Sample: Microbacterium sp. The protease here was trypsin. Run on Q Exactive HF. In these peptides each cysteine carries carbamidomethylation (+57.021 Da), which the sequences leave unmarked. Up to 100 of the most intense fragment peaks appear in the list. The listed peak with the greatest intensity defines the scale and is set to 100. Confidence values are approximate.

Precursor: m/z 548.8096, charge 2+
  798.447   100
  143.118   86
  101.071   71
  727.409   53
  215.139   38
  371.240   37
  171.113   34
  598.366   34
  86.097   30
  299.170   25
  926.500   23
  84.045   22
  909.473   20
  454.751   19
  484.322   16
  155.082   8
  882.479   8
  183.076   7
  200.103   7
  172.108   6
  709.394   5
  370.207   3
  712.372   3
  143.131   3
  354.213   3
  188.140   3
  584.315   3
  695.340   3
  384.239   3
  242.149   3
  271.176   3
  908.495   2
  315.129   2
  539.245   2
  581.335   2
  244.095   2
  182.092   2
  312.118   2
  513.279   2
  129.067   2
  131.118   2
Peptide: GLQAENIRPV
Estimated probability: 0.99
Chemical formula: C47H81N15O15 | Precursor error: +0.9 ppm | Share of listed intensity explained: 93% | Bonds covered: 7 of 9 | Source protein: Cold-shock protein (NMQ05_00255, A0ACD4B6E2) | Position in protein: 59-68 | Neutral mass: 1095.605 Da
Peak identities: Imm-E-H2O at 84.045 | Imm-L/I at 86.097 | Imm-Q at 101.071 | a_2 at 143.118 | b_2 at 171.113 | int(QA-CO) at 172.108 | int(QA) at 200.103 | y_2 at 215.139 | int(LQ) at 242.149 | a_3 at 271.176 | b_3 at 299.170 | int(AEN) at 315.129 | y_3-NH3 at 354.213 | b_4 at 370.207 | y_3 at 371.240 | y_8-H2O^2 at 454.751 | y_4 at 484.322 | int(ENIR) at 513.279 | y_5-NH3 at 581.335 | y_5 at 598.366 | y_6-H2O at 709.394 | y_6 at 727.409 | y_7 at 798.447 | b_8 at 882.479 | y_8-H2O at 908.495 | y_8-NH3 at 909.473 | y_8 at 926.500